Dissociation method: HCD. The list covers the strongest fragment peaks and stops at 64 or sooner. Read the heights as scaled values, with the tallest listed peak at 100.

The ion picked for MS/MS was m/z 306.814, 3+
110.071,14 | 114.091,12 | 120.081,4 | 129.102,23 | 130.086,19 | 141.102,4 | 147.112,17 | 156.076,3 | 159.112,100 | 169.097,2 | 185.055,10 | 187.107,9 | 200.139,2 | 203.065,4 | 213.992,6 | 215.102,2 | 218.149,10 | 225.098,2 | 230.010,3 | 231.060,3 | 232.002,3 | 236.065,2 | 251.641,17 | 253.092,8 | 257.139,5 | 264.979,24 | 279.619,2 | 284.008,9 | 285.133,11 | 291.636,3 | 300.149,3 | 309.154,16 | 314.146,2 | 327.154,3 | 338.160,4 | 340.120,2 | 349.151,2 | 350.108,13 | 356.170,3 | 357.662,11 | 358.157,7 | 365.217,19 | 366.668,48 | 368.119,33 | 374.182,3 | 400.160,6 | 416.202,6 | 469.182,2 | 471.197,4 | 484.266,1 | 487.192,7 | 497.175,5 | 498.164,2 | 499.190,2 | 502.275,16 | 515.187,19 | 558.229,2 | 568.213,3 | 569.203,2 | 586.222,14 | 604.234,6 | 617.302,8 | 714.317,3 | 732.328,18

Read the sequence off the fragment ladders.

Precursor record: m/z 306.814 | charge 3+ | neutral mass 917.420 Da.

y-ion series, C-terminus onward, starting at 19.018 (water plus a proton):
y1 147.112: +128.094 = K
y2 218.149: +71.037 = A
y3 365.217: +147.068 = F
y4 502.275: +137.058 = H
y5 617.302: +115.027 = D
y6 732.328: +115.026 = D
What remains between the final y ion and the whole peptide (MH+)? 186.10 = a gap (could be S + V, in either order)

What the steps support is [186.10 Da]DDHFAK; they leave the rest open.

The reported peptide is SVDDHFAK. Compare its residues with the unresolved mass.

- SV: calculated 186.100, observed 186.10
Its calculated mass is 917.424 Da, and the precursor gives 917.420.

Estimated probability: 99%
Explained peaks:
110.071 → H immonium
120.081 → F immonium
129.102 → y1-H2O
130.086 → y1-NH3
147.112 → y1
159.112 → a2
169.097 → b2-H2O
187.107 → b2
200.139 → y2-H2O
203.065 → int(DD-CO)
215.102 → int(VD)
218.149 → y2
225.098 → int(DH-CO)
231.060 → int(DD)
251.641 → y4++
253.092 → int(DH)
257.139 → int(HF-CO)
285.133 → int(HF)
300.149 → y5-H2O++
309.154 → y5++
356.170 → int(HFA)
357.662 → y6-H2O++
358.157 → y6-NH3++
365.217 → y3
366.668 → y6++
368.119 → int(DDH)
400.160 → int(DHF)
416.202 → y7++
471.197 → int(DHFA)
484.266 → y4-H2O
502.275 → y4
515.187 → int(DDHF)
617.302 → y5
714.317 → y6-H2O
732.328 → y6